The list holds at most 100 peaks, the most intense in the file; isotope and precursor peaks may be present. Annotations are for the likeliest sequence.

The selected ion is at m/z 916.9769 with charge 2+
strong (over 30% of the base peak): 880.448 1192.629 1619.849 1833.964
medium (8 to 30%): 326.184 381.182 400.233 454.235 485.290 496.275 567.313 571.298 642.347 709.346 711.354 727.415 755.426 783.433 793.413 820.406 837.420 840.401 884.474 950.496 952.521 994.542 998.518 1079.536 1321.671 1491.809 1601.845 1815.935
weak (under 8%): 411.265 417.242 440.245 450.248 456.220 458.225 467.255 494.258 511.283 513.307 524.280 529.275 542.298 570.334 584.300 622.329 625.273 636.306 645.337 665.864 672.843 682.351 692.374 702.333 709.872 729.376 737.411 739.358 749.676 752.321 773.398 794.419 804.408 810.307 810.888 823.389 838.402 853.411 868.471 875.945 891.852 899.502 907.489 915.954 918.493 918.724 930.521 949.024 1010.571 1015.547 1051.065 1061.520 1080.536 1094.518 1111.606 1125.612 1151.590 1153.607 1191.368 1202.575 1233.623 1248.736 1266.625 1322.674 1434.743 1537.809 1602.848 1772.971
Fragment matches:
450.248  y3
454.235  b4
567.313  b5
682.351  b6
692.374  y5
739.358  b7
793.413  y6
794.419  y6 isotope
823.389  b8-NH3
840.401  b8
880.448  y7
1151.590  y10
1266.625  y11
Ranking:
1) [-17.0265]-QLTQIDGTLSTIEFQR	high, 99%
Modified residues: cyclisation to pyroglutamate on the N-terminus; Elemental formula: C80H129N21O28; Calculated mass: 1831.9316 Da; Precursor mass error: +4.2 ppm; Explained intensity: 15%; Bond coverage: 9 of 15; Protein's organism: Homo sapiens; Residues whose order the peaks leave open: Q1-Q4, I12-E13, F14-R16
Likely interfering peptide: TLQGLEIELQSQLSM[+15.9949]K, 2+, precursor 917.48. Ions: y3 381.182, b6 642.347, b7 755.426, b8 884.474, y8 950.496, y9 1079.536, b10 1125.612, y11 1321.671, y12 1434.743

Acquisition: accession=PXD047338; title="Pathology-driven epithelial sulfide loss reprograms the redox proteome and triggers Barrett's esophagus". Taxonomy: Homo sapiens. Biopsies lysed in HEN buffer with NBF-Cl; persulfidated proteins enriched (dimedone-based switch) or total proteome after methanol/chloroform precipitation; trypsin digestion, HLB desalting; nanoLC C18 gradient, timsTOF Pro 2 PASEF DDA; PEAKS Online. Digestion was done with trypsin. The spectra were recorded on timsTOF Pro 2.